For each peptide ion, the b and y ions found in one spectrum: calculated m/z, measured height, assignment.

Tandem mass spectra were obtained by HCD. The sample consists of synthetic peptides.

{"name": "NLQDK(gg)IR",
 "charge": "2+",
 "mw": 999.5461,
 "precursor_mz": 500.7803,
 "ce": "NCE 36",
 "MZ": [175.1190,228.1343,288.2030,356.1928,530.3409,645.3679,773.4265,886.5105],
 "abundance": [24.0,11.0,13.0,2.0,28.0,53.0,100.0,6.0],
 "label": ["y1","b2","y2","b3","y3","y4","y5","y6"]}

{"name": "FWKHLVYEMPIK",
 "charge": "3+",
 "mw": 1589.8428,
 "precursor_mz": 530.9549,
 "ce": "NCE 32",
 "MZ": [147.1128,260.1969,300.1581,334.1550,356.7001,357.2496,390.7017,406.2343,462.2500,487.7660,488.2901,552.2873,565.3074,599.3089,617.3327,617.8075,629.3549,666.3339,712.3929,722.3945,780.3961,811.4614,879.4645,992.5485,1103.5673,1129.6074,1234.6078],
 "abundance": [63.0,11.0,8.0,20.0,24.0,89.0,5.0,15.0,6.0,6.0,51.0,33.0,49.0,23.0,32.0,22.0,27.0,9.0,26.0,22.0,100.0,13.0,39.0,20.0,7.0,16.0,7.0],
 "label": ["y1","y2","b4++","b2","b5++","y3","y6++","b6++","b3","b7++","y4","b8++","y9++","b4","y5","b9++","y10++","b10++","b5","y11++","y6","b6","y7","y8","b8","y9","b9"]}

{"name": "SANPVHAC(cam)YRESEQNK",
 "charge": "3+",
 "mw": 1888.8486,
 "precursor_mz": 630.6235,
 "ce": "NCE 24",
 "MZ": [131.0815,147.1128,159.0764,261.1557,273.1194,642.7855,643.2908,711.3149,751.3281,760.8492,809.3755,815.3574,866.3970,872.3788],
 "abundance": [6.0,5.0,10.0,2.0,6.0,8.0,4.0,27.0,6.0,8.0,100.0,6.0,18.0,5.0],
 "label": ["y2++","y1","b2","y2","b3","y10++","b11++","y11++","b13++","y12++","y13++","b14++","y14++","b15++"]}

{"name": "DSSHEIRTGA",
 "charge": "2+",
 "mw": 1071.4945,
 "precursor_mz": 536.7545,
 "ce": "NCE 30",
 "MZ": [147.0764,203.0663,248.1241,392.2090,404.2252,413.1961,427.1572,435.7250,463.7200,479.2411,492.2307,517.3093,556.1998,646.3519,669.2839,783.4108,870.4428],
 "abundance": [39.0,8.0,5.0,100.0,18.0,11.0,17.0,62.0,6.0,64.0,10.0,50.0,28.0,69.0,7.0,21.0,10.0],
 "label": ["y2","b2","y3","y7++","y4","b7++","b4","y8++","b8++","y9++","b9++","y5","b5","y6","b6","y7","y8"]}

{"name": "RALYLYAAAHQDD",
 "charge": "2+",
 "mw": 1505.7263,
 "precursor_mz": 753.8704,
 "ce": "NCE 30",
 "MZ": [134.0448,377.1303,426.2423,461.7609,514.1892,565.8089,585.2263,617.3770,629.8382,656.2634,687.3517,780.4403,851.4774,922.5145,993.5516,1130.6106],
 "abundance": [10.0,26.0,14.0,9.0,50.0,46.0,17.0,12.0,79.0,10.0,64.0,8.0,16.0,33.0,100.0,44.0],
 "label": ["y1","y3","b7++","b8++","y4","b10++","y5","b5","b11++","y6","b12++","b6","b7","b8","b9","b10"]}

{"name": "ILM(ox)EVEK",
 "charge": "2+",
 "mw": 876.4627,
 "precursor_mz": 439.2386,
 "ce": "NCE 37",
 "MZ": [147.1128,227.1754,276.1554,374.2108,375.2238,382.6966,503.2534,504.2664,651.3018,764.3859],
 "abundance": [68.2,30.3,86.4,7.6,93.9,7.6,4.5,68.2,100.0,66.7],
 "label": ["y1","b2","y2","b3","y3","y6++","b4","y4","y5","y6"]}

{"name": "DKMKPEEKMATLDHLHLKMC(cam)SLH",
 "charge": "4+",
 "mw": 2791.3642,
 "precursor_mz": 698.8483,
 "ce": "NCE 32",
 "MZ": [156.0768,244.1292,269.1608,356.1928,375.1697,493.7524,503.2646,513.2546,516.2235,535.6060,552.2691,559.2726,569.7966,594.7912,602.9653,635.6501,638.3261,645.6636,647.2640,673.3448,688.6777,695.8395,701.8571,729.3600,752.3816,759.3705,764.0429,775.3589,802.9055,806.7412,827.9000,838.4240,842.0775,850.4214,858.4026,879.7722,884.4420,888.4430,903.9442,952.9715,1025.5020,1032.5131,1145.5607],
 "abundance": [100.0,13.0,12.0,2.0,10.0,7.0,4.0,9.0,4.0,2.0,4.0,8.0,3.0,3.0,2.0,5.0,13.0,2.0,5.0,3.0,2.0,5.0,2.0,4.0,7.0,6.0,19.0,8.0,11.0,6.0,5.0,16.0,2.0,8.0,6.0,2.0,6.0,9.0,16.0,4.0,8.0,3.0,4.0],
 "label": ["y1","b2","y2","y3","b3","b8++","b4","y8++","y4","y13+++","b14+++","b9++","y9++","b10++","y15+++","b16+++","y10++","y16+++","y5","b17+++","y17+++","y11++","b12++","b6","y12++","b13++","y19+++","y6","y13++","y20+++","b14++","y14++","b21+++","y21+++","b7","b22+++","b15++","y7","y15++","b16++","y8","y17++","y19++"]}

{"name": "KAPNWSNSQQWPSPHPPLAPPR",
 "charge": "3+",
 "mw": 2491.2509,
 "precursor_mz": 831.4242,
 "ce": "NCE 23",
 "MZ": [200.1394,369.2245,374.2292,491.2851,583.3275,664.3126,676.3671,747.4512,873.4108,904.9632,948.4792,981.5629,1041.5188,1062.5242,1068.5948,1141.5385,1147.0667,1165.6477,1182.5852,1327.6178,1511.7026],
 "abundance": [12.5,12.5,50.0,37.5,75.0,25.0,12.5,100.0,62.5,25.0,50.0,25.0,37.5,25.0,12.5,25.0,62.5,50.0,25.0,25.0,12.5],
 "label": ["b2","y3","y7++","y9++","y11++","b11++","y12++","y7","b15++","y16++","y17++","y9","y18++","b19++","y10","b10","y20++","y11","y21++","b11","b13"]}

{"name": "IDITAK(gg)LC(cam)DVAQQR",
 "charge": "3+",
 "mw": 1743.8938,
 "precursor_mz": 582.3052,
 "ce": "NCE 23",
 "MZ": [175.1190,229.1183,251.6402,301.1745,303.1775,342.2024,431.2361,438.7032,443.2500,495.2453,502.2732,514.2871,515.2735,572.7870,601.3416,616.3142,622.3212,651.8328,657.8397,702.3566,716.3686,756.4250,758.8987,816.4121,869.5091,876.3992,989.4833,1144.5667],
 "abundance": [6.0,45.0,2.0,2.0,7.0,11.0,15.0,12.0,8.0,12.0,46.0,8.0,4.0,10.0,16.0,32.0,4.0,43.0,2.0,90.0,20.0,8.0,100.0,65.0,5.0,16.0,12.0,2.0],
 "label": ["y1","b2","y4++","y5++","y2","b3","y3","y7++","b4","y8++","y4","b5","b8++","b9++","y5","y9++","b10++","y10++","b11++","y11++","y6","b6","y12++","y13++","b7","y7","y8","b9"]}

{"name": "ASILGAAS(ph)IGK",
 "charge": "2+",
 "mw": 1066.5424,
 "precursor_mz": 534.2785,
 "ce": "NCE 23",
 "MZ": [147.1128,159.0764,204.1343,272.1605,317.2183,385.2445,398.7019,442.2660,455.2439,484.2167,498.7599,513.3031,555.2538,584.3402,626.2909,683.3124,796.3964,909.4805],
 "abundance": [2.0,4.0,8.0,26.0,2.0,23.0,5.0,3.0,15.0,5.0,3.0,2.0,6.0,1.0,12.0,100.0,50.0,6.0],
 "label": ["y1","b2","y2","b3","y3","b4","y8++","b5","y9++","y4","y10++","b6","y5","b7","y6","y7","y8","y9"]}

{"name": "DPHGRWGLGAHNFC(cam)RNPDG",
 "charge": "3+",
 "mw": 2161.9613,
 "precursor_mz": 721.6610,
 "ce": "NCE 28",
 "MZ": [288.1190,350.1459,524.2596,558.2631,558.7356,592.7891,649.8105,718.2937,865.3621,881.4106,907.4186,938.4321,975.9481,979.4050,1047.5118,1116.4640],
 "abundance": [33.3,8.3,8.3,16.7,58.3,41.7,16.7,25.0,50.0,16.7,66.7,16.7,41.7,100.0,25.0,8.3],
 "label": ["y3","b3","b10++","y5","y9++","b11++","b12++","y6","y7","b15++","y16++","b16++","y17++","y8","b10","y9"]}

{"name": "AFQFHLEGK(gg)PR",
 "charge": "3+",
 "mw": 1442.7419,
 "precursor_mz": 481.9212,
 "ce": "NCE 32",
 "MZ": [219.1128,272.1717,347.1714,407.2325,475.7620,514.3096,549.2961,571.3311,613.3254,631.2987,686.8597,700.3737,813.4577,950.5167,1097.5851],
 "abundance": [17.2,23.0,2.3,2.3,78.2,5.7,36.8,62.1,25.3,1.1,36.8,94.2,100.0,36.8,9.2],
 "label": ["b2","y2","b3","y6++","y7++","y3","y8++","y4","y9++","b5","y10++","y5","y6","y7","y8"]}

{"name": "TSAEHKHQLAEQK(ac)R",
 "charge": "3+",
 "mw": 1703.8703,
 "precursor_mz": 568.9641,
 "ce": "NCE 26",
 "MZ": [175.1190,189.0870,260.1241,337.1850,345.2245,389.1667,393.7271,396.1934,457.7563,460.2227,473.2831,516.7647,526.2256,526.2858,552.2833,590.3333,602.3256,616.8046,654.3206,658.8627,673.3628,680.8339,723.3840,758.9026,765.8866,786.4468,791.3795,802.4186,914.5054,919.4380,1051.5643],
 "abundance": [6.0,25.0,5.0,2.0,2.0,9.0,1.0,7.0,10.0,30.0,15.0,60.0,5.0,26.0,34.0,24.0,35.0,10.0,15.0,64.0,69.0,2.0,29.0,100.0,7.0,38.0,2.0,27.0,13.0,2.0,6.0],
 "label": ["y1","b2","b3","y5++","y2","b4","y6++","b7++","y7++","b8++","y3","b9++","b5","y8++","b10++","y9++","y4","b11++","b6","y10++","y5","b12++","y11++","y12++","b13++","y6","b7","y13++","y7","b8","y8"]}

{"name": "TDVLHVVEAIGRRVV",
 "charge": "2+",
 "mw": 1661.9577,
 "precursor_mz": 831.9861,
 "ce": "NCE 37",
 "MZ": [217.0819,316.1503,373.2558,429.2344,566.2933,586.3784,617.8726,665.3617,674.4146,723.9488,764.4301,770.4995,773.4467,893.4727,899.5421,998.6105,1097.6790,1234.7379],
 "abundance": [21.0,40.0,10.0,5.0,38.0,7.0,38.0,30.0,32.0,100.0,6.0,14.0,8.0,10.0,11.0,19.0,24.0,14.0],
 "label": ["b2","b3","y3","b4","b5","y5","y11++","b6","y12++","y13++","b7","y7","b14++","b8","y8","y9","y10","y11"]}